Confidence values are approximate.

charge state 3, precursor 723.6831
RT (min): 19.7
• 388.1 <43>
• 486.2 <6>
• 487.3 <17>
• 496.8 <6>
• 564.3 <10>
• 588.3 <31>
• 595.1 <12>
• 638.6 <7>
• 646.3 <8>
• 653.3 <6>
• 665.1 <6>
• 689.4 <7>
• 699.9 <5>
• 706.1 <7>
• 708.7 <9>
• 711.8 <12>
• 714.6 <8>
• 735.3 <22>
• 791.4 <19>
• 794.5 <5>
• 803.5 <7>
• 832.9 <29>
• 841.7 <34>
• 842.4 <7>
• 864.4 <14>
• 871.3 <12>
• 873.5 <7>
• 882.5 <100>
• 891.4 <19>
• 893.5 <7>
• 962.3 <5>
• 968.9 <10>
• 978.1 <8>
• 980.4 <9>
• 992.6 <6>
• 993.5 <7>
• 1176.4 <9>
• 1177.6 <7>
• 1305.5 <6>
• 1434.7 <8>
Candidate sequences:
- ITYGETGGNSPVQ[Deamidated]EFTVPGSK, 90%
PTMs: deamidation on Q13 | Chemical formula: C95H145N23O35 | Monoisotopic mass: 2168.0273 Da | Share of listed intensity explained: 81% | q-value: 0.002 | Organism: Homo sapiens | Precursor neutral mass: 2168.027 Da | Order taken from the database: I1-T2, Y3-E5, T6-N9, P11-V12, P18-K21
Identified fragments:
388.1 → y_4
487.3 → y_5
564.3 → b_5
588.3 → y_6
595.1 → y_11²⁺
638.6 → y_12²⁺
653.3 → b_13²⁺
708.7 → b_14-H2O²⁺
735.3 → y_7
791.4 → b_15²⁺
794.5 → y_16-H2O²⁺
803.5 → y_16²⁺
832.9 → b_16-H2O²⁺
841.7 → b_16²⁺
864.4 → y_8
882.5 → b_17-H2O²⁺
891.4 → b_17²⁺
893.5 → b_9
962.3 → b_10-H2O
968.9 → b_19²⁺ or y_19-H2O²⁺
978.1 → y_19²⁺
980.4 → b_10
993.5 → y_9
1176.4 → b_12
1305.5 → b_13
1434.7 → b_14

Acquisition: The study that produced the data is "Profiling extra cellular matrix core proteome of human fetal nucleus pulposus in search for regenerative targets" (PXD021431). The biological source of the sample is Homo sapiens. Sample details: material: nucleus pulposus tissue; extract: total protein (RIPA and 2% SDS), SDS-PAGE pre-fractionated. Enzymatic digestion was performed using trypsin. Mass spectrometer: LTQ Orbitrap Velos. Fragmentation method: CID. MS2 resolution: low (0.5 m/z tolerance).